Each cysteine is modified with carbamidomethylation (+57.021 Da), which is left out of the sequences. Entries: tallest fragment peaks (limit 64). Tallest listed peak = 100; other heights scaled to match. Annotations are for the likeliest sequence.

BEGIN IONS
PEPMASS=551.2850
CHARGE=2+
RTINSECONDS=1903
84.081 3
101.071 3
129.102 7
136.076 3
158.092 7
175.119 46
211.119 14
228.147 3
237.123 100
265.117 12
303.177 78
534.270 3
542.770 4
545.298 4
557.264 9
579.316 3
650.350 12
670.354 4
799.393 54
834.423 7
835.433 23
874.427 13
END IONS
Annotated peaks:
- 175.119: y(1) +R
- 303.177: y(2) +Q
- 545.298: y(4) +IE
- 874.427: y(7) +AEE
- 228.147: b(2) +AR
- 557.264: b(5) +AEE
- 670.354: b(6) +I
- 799.393: b(7) +E
- 158.092: y(1)-NH3
- 211.119: b(2)-NH3
- 542.770: prec-NH3++
- 101.071: imm Q
Proposed peptides: {"ARAEEIEQR": "99%"}
Mods: none; Monoisotopic mass: 1100.5574 Da; Precursor error: -1.8 ppm; Backbone bonds with an ion: 5 of 8; Species: Pseudomonas putida

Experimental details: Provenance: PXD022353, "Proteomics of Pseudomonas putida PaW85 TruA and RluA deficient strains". The sample was prepared from Pseudomonas putida KT2440. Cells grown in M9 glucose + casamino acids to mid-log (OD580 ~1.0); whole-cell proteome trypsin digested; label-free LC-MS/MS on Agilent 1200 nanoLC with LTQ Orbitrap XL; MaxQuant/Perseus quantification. Digestion enzyme: trypsin. The data come from LTQ Orbitrap XL.